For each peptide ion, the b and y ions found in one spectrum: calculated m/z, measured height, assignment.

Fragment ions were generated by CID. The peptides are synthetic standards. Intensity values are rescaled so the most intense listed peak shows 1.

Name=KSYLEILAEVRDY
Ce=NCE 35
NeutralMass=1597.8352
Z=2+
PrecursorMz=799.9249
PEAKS
379.198; 0.040 "b3"
453.209; 0.210 "y3"
489.766; 0.040 "y8^2"
492.282; 0.090 "b4"
552.278; 0.770 "y4"
554.288; 0.030 "y9^2"
621.324; 0.240 "b5"
651.874; 0.520 "b11^2"
681.320; 0.470 "y5"
692.361; 0.030 "y11^2"
709.388; 0.660 "b12^2"
734.408; 0.410 "b6"
735.877; 0.120 "y12^2"
752.357; 0.970 "y6"
847.492; 0.450 "b7"
865.441; 1.000 "y7"
918.529; 0.280 "b8"
978.525; 0.770 "y8"
1047.572; 0.460 "b9"
1107.568; 0.710 "y9"
1146.641; 0.160 "b10"
1220.652; 0.260 "y10"
1302.742; 0.020 "b11"
1383.715; 0.230 "y11"
1470.747; 0.470 "y12"
END

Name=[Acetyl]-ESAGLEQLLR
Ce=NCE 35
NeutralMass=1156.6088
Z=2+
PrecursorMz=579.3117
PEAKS
175.119; 0.170 "y1"
259.092; 0.040 "b2"
288.203; 0.590 "y2"
329.698; 0.030 "y5^2"
330.130; 0.100 "b3"
387.151; 0.340 "b4"
401.287; 0.190 "y3"
414.751; 0.010 "y7^2"
450.269; 0.120 "y8^2"
493.785; 1.000 "y9^2"
500.235; 0.340 "b5"
529.346; 0.280 "y4"
629.278; 0.160 "b6"
658.388; 0.660 "y5"
757.336; 0.060 "b7"
771.472; 0.140 "y6"
828.494; 0.470 "y7"
870.420; 0.710 "b8"
899.531; 0.060 "y8"
983.504; 0.540 "b9"
986.563; 0.060 "y9"
END

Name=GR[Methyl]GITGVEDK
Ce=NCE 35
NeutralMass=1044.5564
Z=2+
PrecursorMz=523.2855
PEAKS
228.146; 0.020 "b2"
262.140; 0.410 "y2"
391.182; 0.070 "y3"
392.719; 0.010 "b8^2"
398.251; 0.060 "b4"
450.233; 0.010 "b9^2"
490.251; 0.060 "y4"
499.299; 0.060 "b5"
547.272; 0.040 "y5"
556.320; 0.060 "b6"
648.320; 0.060 "y6"
655.389; 0.340 "b7"
761.404; 0.010 "y7"
784.431; 1.000 "b8"
818.425; 0.090 "y8"
899.458; 0.520 "b9"
END